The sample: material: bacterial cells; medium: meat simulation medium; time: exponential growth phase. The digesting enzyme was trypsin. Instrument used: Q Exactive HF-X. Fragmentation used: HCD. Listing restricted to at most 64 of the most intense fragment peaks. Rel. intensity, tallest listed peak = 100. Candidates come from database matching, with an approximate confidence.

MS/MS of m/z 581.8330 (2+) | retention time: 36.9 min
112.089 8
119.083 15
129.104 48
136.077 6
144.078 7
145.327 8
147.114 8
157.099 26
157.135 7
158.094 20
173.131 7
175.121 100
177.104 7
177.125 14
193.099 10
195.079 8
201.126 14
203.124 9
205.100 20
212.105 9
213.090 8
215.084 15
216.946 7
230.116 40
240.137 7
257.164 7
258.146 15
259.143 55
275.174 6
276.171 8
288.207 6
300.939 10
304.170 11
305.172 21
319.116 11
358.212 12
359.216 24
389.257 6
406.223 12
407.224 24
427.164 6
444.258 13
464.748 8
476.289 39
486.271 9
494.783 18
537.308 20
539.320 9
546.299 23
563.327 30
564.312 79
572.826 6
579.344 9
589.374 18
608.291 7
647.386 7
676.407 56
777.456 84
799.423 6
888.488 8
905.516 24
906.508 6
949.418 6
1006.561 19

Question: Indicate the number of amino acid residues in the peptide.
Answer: The peptide has 11 residues.

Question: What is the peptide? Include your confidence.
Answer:
* GVTQTSISTIR (prob. 0.99)

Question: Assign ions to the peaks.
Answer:
* 175.121 = y1
* 288.207 = y2
* 389.257 = y3
* 476.289 = y4
* 589.374 = y5
* 676.407 = y6
* 777.456 = y7
* 905.516 = y8
* 1006.561 = y9
* 157.099 = b2
* 258.146 = b3
* 158.094 = y1-NH3
* 888.488 = y8-NH3
* 444.258 = y8-H2O 2+
* 494.783 = y9-H2O 2+
* 240.137 = b3-H2O
* 129.104 = a2
* 572.826 = p-H2O 2+
* 173.131 = VT-CO internal
* 201.126 = VT internal
* 212.105 = TQ-H2O internal
* 230.116 = TQ internal
* 112.089 = R-NH3 immonium

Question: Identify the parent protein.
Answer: DeoR/GlpR transcriptional regulator (KII88_03445, A0AB35FYE7, Leuconostoc gelidum), residues 27 to 37; the same sequence is also encoded elsewhere (other genes: 2).

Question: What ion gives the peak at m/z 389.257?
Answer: The peak at m/z 389.257 is assigned to y3, which represents the last 3 residues (TIR), charge 1+.

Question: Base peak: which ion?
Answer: That peak, m/z 175.121, is y1: the last residue (R), charge 1+.